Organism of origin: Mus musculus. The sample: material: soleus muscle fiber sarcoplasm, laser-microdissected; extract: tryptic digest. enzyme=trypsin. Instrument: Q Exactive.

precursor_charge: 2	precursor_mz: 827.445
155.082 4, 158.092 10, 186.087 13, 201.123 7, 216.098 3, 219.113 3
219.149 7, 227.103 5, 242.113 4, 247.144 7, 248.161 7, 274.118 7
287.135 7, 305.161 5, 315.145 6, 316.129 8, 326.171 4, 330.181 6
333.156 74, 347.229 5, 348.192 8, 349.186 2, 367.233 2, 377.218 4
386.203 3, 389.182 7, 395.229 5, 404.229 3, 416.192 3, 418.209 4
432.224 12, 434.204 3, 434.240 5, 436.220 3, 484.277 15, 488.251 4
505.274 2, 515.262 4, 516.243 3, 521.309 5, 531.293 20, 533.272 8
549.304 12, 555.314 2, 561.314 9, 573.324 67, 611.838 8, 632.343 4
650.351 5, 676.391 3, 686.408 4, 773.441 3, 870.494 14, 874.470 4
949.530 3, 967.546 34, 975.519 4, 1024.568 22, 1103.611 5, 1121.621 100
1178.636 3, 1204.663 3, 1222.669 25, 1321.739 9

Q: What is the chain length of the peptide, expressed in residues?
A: Peptide length = 16 residues.

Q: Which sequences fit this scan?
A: NAFVTPGPPSIPEVTK (confidence 99%)

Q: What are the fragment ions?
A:
155.082 → internal PG
158.092 → a2
186.087 → b2
201.123 → internal VT
219.113 → internal AF
219.149 → internal FV-CO
227.103 → internal PE
247.144 → internal FV
248.161 → y2
305.161 → a3
315.145 → b3-H2O
316.129 → b3-NH3
326.171 → internal PEV
330.181 → internal FVT-H2O
333.156 → b3
347.229 → y3
348.192 → internal FVT
349.186 → internal PGPP
395.229 → internal PPSI
404.229 → a4
432.224 → b4
436.220 → internal PGPPS
484.277 → y9 2+
505.274 → a5
515.262 → b5-H2O
516.243 → b5-NH3
533.272 → b5
549.304 → internal PGPPSI
555.314 → y5-H2O
561.314 → y11 2+
573.324 → y5
611.838 → y12 2+
686.408 → y6
773.441 → y7
870.494 → y8
949.530 → y9-H2O
967.546 → y9
1024.568 → y10
1103.611 → y11-H2O
1121.621 → y11
1204.663 → y12-H2O
1222.669 → y12
1321.739 → y13

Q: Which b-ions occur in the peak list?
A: b2, b3, b4 and b5.

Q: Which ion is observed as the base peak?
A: At m/z 1121.621: y11, corresponding to the last 11 residues (PGPPSIPEVTK), charge 1+.

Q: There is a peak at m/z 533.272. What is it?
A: That's b5 at m/z 533.272, in other words the first 5 residues (NAFVT), charge 1+.

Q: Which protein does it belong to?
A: Titin (Ttn, A2ASS6), residues 28850 to 28865.